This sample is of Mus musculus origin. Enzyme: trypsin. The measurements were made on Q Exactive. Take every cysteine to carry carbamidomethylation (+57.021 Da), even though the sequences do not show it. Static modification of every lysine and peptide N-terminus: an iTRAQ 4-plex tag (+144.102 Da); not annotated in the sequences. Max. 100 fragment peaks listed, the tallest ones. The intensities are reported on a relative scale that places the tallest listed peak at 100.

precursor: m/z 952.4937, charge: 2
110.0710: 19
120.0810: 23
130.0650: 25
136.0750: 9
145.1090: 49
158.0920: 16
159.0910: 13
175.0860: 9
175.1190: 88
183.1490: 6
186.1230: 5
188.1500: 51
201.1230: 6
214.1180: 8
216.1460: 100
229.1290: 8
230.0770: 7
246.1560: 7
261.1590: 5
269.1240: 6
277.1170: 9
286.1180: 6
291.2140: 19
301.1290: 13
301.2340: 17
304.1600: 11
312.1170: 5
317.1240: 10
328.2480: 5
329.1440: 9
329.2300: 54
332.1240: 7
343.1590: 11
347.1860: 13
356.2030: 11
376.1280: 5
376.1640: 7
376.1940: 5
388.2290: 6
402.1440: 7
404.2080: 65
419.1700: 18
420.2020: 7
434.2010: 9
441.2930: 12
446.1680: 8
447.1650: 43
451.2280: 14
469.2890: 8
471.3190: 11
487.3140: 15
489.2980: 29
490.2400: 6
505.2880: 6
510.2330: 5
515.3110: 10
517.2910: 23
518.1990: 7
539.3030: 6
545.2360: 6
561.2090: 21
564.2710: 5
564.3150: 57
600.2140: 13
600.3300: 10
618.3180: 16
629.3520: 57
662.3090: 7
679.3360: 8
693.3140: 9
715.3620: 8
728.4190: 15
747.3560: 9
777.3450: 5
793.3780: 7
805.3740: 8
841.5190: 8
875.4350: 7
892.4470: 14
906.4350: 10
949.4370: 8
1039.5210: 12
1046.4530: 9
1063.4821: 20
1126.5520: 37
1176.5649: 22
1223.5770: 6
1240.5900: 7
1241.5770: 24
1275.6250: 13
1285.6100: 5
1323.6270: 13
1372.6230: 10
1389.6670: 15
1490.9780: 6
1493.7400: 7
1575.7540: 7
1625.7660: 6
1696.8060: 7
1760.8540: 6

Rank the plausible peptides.
#1 AIWNVINW(+15.99)ENVTER, 0.90

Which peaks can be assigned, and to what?
| m/z | ion |
|---|---|
| 216.1460 | b1 |
| 175.1190 | y1 |
| 629.3520 | b4 |
| 329.2300 | b2 |
| 188.1500 | a1 |
| 145.1090 | intact tag |
| 1176.5649 | y9 |
| 1063.4821 | y8 |
| 301.2340 | a2 |
| 158.0920 | y1-17 |
| 618.3180 | y5 |
| 1389.6670 | y11 |
| 728.4190 | b5 |
| 487.3140 | a3 |
| 159.0910 | immonium W |
| 1275.6250 | y10 |
| 343.1590 | int ENV |
| 304.1600 | y2 |
| 515.3110 | b3 |
| 1046.4530 | y8-17 |
| 747.3560 | y6 |
| 949.4370 | y7 |
| 446.1680 | int NW(+15.99)E |
| 1575.7540 | y12 |
| 545.2360 | int W(+15.99)ENV |

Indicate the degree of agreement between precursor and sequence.
The error is +1.0 ppm, given a calculated m/z of 952.4928.

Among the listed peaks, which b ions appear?
b1, b2, b3, b4 and b5.

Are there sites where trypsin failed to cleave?
It has none.